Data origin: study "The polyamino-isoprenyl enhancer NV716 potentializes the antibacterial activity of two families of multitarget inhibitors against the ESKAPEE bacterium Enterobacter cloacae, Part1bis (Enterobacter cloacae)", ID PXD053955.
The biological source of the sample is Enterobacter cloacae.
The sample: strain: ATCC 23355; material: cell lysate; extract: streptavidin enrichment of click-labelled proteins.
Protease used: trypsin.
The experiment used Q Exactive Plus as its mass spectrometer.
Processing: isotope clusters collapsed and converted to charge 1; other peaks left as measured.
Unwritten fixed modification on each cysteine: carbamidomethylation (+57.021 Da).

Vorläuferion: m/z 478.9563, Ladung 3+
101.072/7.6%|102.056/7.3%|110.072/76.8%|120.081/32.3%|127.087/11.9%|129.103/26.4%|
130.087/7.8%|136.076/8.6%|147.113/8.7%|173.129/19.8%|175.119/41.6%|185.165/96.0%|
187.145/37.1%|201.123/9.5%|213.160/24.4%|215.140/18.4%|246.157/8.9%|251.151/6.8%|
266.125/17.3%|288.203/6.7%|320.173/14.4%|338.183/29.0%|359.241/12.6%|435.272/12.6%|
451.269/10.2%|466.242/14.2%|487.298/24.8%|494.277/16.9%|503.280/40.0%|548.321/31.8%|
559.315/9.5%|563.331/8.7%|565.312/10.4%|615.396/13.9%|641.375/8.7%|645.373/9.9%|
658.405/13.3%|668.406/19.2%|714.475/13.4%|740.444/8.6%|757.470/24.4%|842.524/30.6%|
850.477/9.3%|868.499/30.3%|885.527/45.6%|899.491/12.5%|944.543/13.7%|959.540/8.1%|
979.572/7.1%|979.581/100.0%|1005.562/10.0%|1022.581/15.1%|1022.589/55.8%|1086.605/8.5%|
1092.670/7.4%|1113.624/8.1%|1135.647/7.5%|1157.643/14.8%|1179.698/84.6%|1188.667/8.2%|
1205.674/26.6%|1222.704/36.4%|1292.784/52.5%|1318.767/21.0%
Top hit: VLSIHQVK[Carbamyl]QLAR - 90%
Chemical formula: C63H111N21O17; Calculated mass: 1433.8467 Da; Share of listed intensity explained: 51%; Order not fixed by the main ion series: V1-L2, S3-I4
Annotation: 175.12 [y1], 246.16 [y2], 359.24 [y3], 487.30 [y4], 658.41 [y5], 757.47 [y6], 885.53 [y7], 1022.59 [y8], 1222.70 [y10], 213.16 [b2], 641.38 [y5-NH3], 740.44 [y6-NH3], 868.50 [y7-NH3], 1005.56 [y8-NH3], 503.28 [y8-NH3++], 1205.67 [y10-NH3], 1318.77 [y11-NH3], 185.17 [a2], 173.13 [int(LS-CO)], 201.12 [int(LS)], 251.15 [int(IH)], 266.13 [int(HQ)], 320.17 [int(SIH-H2O)], 338.18 [int(SIH)], 451.27 [int(LSIH)], 466.24 [int(SIHQ)], 101.07 [imm. Q], 110.07 [imm. H]